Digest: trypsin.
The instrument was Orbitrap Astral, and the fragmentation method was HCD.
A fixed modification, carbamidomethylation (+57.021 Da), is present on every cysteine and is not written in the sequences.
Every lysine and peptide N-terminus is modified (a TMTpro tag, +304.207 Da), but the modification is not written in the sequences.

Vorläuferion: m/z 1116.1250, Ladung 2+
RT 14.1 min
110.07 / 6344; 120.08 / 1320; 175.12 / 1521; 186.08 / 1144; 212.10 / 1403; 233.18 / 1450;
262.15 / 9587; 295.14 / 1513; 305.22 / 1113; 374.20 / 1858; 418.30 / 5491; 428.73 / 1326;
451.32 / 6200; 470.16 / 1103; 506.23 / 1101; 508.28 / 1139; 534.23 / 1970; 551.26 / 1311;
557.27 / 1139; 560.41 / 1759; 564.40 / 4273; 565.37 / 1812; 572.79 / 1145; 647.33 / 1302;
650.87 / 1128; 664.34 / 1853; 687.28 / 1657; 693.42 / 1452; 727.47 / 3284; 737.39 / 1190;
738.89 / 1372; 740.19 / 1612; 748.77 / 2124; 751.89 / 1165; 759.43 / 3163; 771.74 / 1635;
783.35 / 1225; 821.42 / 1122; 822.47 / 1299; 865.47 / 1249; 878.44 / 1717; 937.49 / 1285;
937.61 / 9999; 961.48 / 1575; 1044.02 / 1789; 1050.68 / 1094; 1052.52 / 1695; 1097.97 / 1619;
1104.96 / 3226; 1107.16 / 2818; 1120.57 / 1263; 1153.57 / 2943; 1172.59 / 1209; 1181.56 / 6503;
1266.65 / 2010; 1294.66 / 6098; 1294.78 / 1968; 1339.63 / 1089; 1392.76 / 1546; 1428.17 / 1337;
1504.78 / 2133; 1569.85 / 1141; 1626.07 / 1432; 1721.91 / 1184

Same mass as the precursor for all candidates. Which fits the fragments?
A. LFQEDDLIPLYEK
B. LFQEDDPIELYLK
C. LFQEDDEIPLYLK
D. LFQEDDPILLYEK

C.

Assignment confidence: almost certain, 99%
Fragment ions: y5 at 937.61; b7 at 1181.56; y1 at 451.32; b8 at 1294.66; b1 at 418.30; y2 at 564.40; y3 at 727.47; a7 at 1153.57; b10 at 1504.78; a8 at 1266.65; internal PLY at 374.20; b2 at 565.37; b6 at 1052.52; y9-17 at 1392.76; b3 at 693.42; imm. F at 120.08; b4 at 822.47; b5 at 937.49; y6 at 1050.68